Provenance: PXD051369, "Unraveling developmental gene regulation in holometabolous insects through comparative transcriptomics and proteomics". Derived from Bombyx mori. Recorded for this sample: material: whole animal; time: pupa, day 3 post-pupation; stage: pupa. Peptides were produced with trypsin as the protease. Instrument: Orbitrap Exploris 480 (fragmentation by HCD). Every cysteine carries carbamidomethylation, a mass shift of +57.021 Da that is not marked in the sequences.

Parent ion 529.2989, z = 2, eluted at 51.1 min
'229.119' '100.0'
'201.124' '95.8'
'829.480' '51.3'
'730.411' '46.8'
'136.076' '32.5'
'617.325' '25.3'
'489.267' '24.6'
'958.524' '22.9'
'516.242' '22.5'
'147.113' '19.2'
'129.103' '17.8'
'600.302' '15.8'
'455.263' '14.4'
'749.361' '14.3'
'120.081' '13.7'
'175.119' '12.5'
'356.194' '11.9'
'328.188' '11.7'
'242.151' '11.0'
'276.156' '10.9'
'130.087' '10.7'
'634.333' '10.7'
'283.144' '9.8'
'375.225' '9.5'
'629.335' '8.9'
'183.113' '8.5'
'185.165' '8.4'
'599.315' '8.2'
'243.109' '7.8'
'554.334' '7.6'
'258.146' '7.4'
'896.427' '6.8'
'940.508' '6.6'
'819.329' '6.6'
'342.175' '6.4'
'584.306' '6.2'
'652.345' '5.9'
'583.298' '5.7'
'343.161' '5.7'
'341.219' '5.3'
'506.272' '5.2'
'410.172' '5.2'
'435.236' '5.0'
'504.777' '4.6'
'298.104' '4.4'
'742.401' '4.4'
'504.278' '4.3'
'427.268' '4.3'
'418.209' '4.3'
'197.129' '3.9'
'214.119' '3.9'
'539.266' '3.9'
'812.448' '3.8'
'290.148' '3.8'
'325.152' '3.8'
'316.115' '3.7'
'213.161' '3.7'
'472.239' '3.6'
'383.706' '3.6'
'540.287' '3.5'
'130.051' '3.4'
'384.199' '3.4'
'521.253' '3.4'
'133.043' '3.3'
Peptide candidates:
#1 VEVLQNVEK 99%
Mods: none
Monoisotopic mass: 1056.5815 Da
Explained intensity: 69%
Bonds covered: 8 of 8
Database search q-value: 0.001
Matched peaks:
| m/z | ion |
|---|---|
| 147.113 | y1 |
| 276.156 | y2 |
| 375.225 | y3 |
| 489.267 | y4 |
| 617.325 | y5 |
| 730.411 | y6 |
| 829.480 | y7 |
| 958.524 | y8 |
| 229.119 | b2 |
| 328.188 | b3 |
| 129.103 | y1-H2O |
| 130.087 | y1-NH3 |
| 258.146 | y2-H2O |
| 472.239 | y4-NH3 |
| 599.315 | y5-H2O |
| 600.302 | y5-NH3 |
| 812.448 | y7-NH3 |
| 940.508 | y8-H2O |
| 201.124 | a2 |
| 185.165 | internal VL-CO |
| 213.161 | internal VL |
| 214.119 | internal NV |
| 242.151 | internal LQ |
| 243.109 | internal QN |
| 325.152 | internal NVE-H2O |
| 341.219 | internal VLQ |
| 343.161 | internal NVE |
| 356.194 | internal LQN |
| 455.263 | internal VLQN |
Probable co-eluting peptide: YFDQAPYR (2+), giving y1 175.119, y3 435.236, y4 506.272, y5 634.333, y6 749.361, y7 896.427